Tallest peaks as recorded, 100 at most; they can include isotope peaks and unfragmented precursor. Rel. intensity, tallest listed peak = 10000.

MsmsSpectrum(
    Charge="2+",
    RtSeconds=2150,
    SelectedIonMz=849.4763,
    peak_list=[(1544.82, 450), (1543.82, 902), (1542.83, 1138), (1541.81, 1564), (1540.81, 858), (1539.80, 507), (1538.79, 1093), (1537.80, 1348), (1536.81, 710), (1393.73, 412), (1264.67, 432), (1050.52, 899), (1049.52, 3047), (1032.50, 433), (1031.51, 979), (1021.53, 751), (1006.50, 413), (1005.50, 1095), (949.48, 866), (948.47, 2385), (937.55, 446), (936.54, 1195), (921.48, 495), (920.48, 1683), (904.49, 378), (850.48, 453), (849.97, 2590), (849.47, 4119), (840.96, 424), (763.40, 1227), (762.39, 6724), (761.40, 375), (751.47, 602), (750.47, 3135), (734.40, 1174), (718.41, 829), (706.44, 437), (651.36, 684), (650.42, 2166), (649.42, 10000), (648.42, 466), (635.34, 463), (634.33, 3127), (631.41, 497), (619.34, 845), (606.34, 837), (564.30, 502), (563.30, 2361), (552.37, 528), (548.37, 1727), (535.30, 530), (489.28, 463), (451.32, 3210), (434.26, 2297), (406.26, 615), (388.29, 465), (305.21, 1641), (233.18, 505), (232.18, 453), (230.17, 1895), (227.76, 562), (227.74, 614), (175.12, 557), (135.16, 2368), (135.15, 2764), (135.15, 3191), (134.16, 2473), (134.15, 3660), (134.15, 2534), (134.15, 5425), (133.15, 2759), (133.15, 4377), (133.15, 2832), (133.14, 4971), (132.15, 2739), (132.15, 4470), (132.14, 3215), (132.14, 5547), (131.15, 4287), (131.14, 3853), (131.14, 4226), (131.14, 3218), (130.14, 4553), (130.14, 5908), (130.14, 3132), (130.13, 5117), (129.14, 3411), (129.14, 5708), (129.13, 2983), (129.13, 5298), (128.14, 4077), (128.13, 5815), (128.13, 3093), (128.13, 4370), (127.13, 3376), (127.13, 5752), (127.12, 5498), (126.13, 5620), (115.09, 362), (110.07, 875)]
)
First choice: (tmtpro)-EEAQWTPTK(tmtpro), probability 90%
Modified residues: a TMTpro tag on the N-terminus and a TMTpro tag on K9
Chemical formula: C64[13C]14H122N14[15N]4O23
Theoretical neutral mass: 1696.9281 Da
Error: +5.8 ppm
Backbone bonds with an ion: 8 of 8
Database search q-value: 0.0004
Organism: Homo sapiens
Measured neutral mass: 1696.938 Da
Order taken from the database: none
Annotated peaks:
126.13  reporter
127.12  reporter
127.13  reporter
127.13  reporter
128.13  reporter
128.13  reporter
128.13  reporter
128.14  reporter
129.13  reporter
129.13  reporter
129.14  reporter
129.14  reporter
130.13  reporter
130.14  reporter
130.14  reporter
130.14  reporter
131.14  reporter
131.14  reporter
131.14  reporter
131.15  reporter
132.14  reporter
132.14  reporter
132.15  reporter
132.15  reporter
133.14  reporter
133.15  reporter
133.15  reporter
133.15  reporter
134.15  reporter
134.15  reporter
134.15  reporter
134.16  reporter
135.15  reporter
135.15  reporter
135.16  reporter
305.21  tag ion
406.26  a1
434.26  b1
451.32  y1
535.30  a2
552.37  y2
563.30  b2
564.30  b2 iso1
606.34  a3
631.41  y3-18
634.33  b3
635.34  b3 iso1
649.42  y3
650.42  y3 iso1
734.40  a4
750.47  y4
751.47  y4 iso1
762.39  b4
763.40  b4 iso1
840.96  p-17^2
849.47  p^2
849.97  p^2 iso1
920.48  a5
921.48  a5 iso1
936.54  y5
937.55  y5 iso1
948.47  b5
949.48  b5 iso1
1021.53  a6
1031.51  b6-18
1032.50  b6-17
1049.52  b6
1050.52  b6 iso1
1264.67  y8

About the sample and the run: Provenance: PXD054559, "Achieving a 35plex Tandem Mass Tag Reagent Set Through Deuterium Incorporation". The sample is from Homo sapiens. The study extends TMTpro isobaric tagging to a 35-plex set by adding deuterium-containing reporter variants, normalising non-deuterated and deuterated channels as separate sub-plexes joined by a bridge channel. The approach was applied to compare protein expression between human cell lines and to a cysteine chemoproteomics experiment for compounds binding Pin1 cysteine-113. Recorded for this sample: material: cells. enzyme=trypsin. The experiment used HCD for fragmentation.